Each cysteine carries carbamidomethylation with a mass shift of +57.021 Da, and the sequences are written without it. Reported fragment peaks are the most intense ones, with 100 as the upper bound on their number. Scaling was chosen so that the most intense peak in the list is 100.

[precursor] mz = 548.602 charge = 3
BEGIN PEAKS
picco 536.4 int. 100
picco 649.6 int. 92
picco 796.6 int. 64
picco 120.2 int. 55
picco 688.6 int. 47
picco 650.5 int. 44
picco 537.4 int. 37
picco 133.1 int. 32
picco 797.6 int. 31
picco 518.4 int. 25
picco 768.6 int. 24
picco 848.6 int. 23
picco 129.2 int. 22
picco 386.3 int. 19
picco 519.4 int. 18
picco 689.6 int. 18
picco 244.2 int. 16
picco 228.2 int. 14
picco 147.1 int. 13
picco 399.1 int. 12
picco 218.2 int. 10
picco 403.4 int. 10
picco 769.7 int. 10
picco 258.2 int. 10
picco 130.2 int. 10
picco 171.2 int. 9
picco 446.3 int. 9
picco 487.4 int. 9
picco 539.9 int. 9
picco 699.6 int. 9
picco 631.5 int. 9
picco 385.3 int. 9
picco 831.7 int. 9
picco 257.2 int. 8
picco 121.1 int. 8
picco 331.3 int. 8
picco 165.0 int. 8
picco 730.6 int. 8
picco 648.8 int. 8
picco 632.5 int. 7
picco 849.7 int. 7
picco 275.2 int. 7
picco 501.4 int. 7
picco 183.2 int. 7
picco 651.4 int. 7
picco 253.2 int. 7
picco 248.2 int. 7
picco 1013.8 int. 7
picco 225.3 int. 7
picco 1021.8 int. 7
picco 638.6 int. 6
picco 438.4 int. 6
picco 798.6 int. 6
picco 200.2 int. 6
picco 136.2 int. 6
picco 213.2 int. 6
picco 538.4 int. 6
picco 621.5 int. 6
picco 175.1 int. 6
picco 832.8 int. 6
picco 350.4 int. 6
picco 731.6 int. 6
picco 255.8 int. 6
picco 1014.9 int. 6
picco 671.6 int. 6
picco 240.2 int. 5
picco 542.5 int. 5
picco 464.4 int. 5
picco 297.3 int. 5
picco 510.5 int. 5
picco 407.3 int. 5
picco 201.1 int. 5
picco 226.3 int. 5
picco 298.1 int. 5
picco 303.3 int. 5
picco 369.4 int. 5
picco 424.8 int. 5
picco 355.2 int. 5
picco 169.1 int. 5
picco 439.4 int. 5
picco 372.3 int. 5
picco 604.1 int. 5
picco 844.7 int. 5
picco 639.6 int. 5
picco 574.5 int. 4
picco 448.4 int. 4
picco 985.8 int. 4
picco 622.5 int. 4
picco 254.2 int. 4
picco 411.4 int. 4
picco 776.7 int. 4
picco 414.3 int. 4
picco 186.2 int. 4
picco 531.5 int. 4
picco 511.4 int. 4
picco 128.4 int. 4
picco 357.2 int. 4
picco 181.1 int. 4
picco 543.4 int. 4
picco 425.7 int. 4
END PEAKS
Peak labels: y1 = 147.1, y2 = 275.2, y3 = 403.4, y4 = 518.4, y5 = 631.5, y6 = 688.6, y7 = 848.6, b4 = 536.4, b5 = 649.6, b6 = 796.6, b6++ = 399.1, y3-H2O = 385.3, y3-NH3 = 386.3, a1 or y1-H2O = 129.2, b2 or y2-NH3 = 258.2, imm. F = 120.2, imm. Y = 136.2, b4 13C = 537.4, b5 13C = 650.5, y6 13C = 689.6, b6 13C = 797.6, y7 13C = 849.7
Match: RTYDLFCGLDQQK (very high)
Intensity explained: 55% | Cleavages seen: 9 of 12 | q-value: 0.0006 | Source protein: Sodium/glucose cotransporter 1 (SLC5A1, P26429) | Location: 602-614 | Neutral mass: 1642.784 Da | Stretches of unproven order: R1-D4

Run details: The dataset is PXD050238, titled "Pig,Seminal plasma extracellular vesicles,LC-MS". In terms of species, the sample is from Sus scrofa domesticus. Protein cleavage by trypsin. Tandem mass spectra were obtained on Orbitrap Fusion by means of HCD fragmentation. Fragments were measured at unit resolution, so match them within 0.5 m/z.